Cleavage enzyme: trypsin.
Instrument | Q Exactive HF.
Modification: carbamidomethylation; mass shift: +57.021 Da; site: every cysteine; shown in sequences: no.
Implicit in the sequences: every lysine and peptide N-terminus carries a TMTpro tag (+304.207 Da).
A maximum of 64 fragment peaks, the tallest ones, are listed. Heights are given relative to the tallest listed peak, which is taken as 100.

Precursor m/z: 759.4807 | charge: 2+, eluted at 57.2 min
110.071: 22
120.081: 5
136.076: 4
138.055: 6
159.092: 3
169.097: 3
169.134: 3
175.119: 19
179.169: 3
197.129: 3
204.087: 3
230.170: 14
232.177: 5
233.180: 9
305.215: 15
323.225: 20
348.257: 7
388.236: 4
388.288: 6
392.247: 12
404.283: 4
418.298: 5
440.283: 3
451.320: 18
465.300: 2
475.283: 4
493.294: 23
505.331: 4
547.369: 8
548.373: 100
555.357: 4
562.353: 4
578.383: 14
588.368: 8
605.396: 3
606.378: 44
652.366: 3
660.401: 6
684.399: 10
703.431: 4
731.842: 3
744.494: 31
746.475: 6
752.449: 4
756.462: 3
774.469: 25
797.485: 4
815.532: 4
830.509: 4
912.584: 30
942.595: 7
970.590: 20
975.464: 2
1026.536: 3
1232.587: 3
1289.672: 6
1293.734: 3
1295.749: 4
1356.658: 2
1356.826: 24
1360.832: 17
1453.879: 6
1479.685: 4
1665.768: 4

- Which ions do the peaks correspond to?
  548.373 (y2); 606.378 (b3); 744.494 (y4); 912.584 (y6); 774.469 (b5); 493.294 (b2); 970.590 (b7); 451.320 (y1); 305.215 (whole tag); 578.383 (a3); 392.247 (b1); 588.368 (b3-H2O); 942.595 (a7); 746.475 (a5); 475.283 (b2-H2O); 815.532 (y5); 703.431 (b4); 169.097 (PA internal); 197.129 (PV internal); 756.462 (b5-H2O); 169.134 (PV-CO internal); 465.300 (a2)

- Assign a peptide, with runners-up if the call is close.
  STLPAPVPK
Match probability: 99%

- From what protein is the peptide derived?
  Bromodomain PHD finger transcription factor (Bptf, A0A8I5ZVH2), residues 1390 to 1398.